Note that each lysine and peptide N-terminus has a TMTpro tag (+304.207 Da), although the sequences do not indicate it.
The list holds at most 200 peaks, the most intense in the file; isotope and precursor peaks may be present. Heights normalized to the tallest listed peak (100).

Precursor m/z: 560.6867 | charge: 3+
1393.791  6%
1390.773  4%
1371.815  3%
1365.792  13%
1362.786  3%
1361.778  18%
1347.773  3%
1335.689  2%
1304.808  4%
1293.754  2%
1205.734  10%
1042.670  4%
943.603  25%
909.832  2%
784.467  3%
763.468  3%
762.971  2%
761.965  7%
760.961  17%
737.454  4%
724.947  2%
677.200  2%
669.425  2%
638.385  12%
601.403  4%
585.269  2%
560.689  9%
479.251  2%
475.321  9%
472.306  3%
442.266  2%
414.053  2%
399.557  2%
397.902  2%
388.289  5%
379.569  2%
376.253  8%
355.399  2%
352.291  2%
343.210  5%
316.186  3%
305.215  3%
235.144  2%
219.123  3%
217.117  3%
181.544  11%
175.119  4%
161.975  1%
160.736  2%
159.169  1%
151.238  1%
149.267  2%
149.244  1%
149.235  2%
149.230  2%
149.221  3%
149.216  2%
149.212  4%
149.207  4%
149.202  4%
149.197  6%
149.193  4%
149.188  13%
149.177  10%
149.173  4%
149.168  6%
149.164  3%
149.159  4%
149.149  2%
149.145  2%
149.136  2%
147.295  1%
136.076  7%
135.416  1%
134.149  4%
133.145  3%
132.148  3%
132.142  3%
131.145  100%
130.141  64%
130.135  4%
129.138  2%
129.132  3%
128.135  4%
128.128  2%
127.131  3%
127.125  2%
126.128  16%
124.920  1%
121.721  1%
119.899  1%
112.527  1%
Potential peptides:
1. AVYVPAKPAR (99%)
PTMs: only the fixed ones | Formula: C66[13C]14H132N16[15N]4O18 | Precursor error: +0.2 ppm | Share of listed intensity explained: 59% | Bond coverage: 6 of 9 | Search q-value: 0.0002 | From protein: SH3 and multiple ankyrin repeat domains protein 2 (Shank2, Q80Z38) | Protein positions: 625-634 | Protein's organism: Mus musculus
Assigned peaks: 126.128 tag reporter, 127.125 tag reporter, 127.131 tag reporter, 128.128 tag reporter, 128.135 tag reporter, 129.132 tag reporter, 129.138 tag reporter, 130.135 tag reporter, 130.141 tag reporter, 131.145 tag reporter, 132.142 tag reporter, 132.148 tag reporter, 133.145 tag reporter, 134.149 tag reporter, 136.076 Y immonium, 175.119 y1, 305.215 whole tag, 343.210 y3, 376.253 b1, 472.306 y6++, 475.321 b2, 560.689 parent+++, 601.403 internal PAK, 638.385 b3, 669.425 b7++, 737.454 b4, 943.603 y6, 1042.670 y7, 1205.734 y8, 1304.808 y9

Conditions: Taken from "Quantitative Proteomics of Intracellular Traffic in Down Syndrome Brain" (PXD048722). Derived from Mus musculus. Experimental condition: strain: Ts65Dn x B6C3F1 offspring; material: cerebral cortex synaptic fraction; extract: Triton-insoluble synaptic fraction. Enzyme used for proteolysis: trypsin. Instrument = Orbitrap Fusion.